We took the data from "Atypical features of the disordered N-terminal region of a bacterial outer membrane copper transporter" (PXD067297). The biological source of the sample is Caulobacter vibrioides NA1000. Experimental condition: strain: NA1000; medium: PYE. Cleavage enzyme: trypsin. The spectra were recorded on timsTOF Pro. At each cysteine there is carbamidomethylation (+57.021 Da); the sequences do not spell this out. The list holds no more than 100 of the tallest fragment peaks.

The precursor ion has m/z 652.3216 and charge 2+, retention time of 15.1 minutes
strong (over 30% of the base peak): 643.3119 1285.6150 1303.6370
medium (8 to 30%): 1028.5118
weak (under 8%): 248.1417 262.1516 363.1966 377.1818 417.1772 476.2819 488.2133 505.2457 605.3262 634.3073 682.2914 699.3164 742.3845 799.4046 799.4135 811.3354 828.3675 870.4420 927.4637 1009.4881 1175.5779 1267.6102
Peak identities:
mz,ion
248.1417,a2
262.1516,y2
363.1966,y3
377.1818,b3
417.1772,b4-17
476.2819,y4
488.2133,b5-17
505.2457,b5
605.3262,y5
643.3119,parent-18(2+)
682.2914,b7-17
699.3164,b7
742.3845,y6
799.4046,y7
811.3354,b8-17
828.3675,b8
870.4420,y8
927.4637,y9
1028.5118,y10
1175.5779,y11
1303.6370,parent
Proposed peptide: QFTGAGHELTSR (confidence 99%)
Modifications: none
Formula: C55H86N18O19
Monoisotopic mass: 1302.6317 Da
Precursor error: -2.3 ppm
Explained intensity: 65%
Bond coverage: 10 of 11
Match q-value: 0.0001
Protein match: TonB-dependent receptor (CCNA_00858, A0A0H3C6P3)
Residues: 318-329
Measured neutral mass: 1302.629 Da
Order not fixed by the main ion series: S11-R12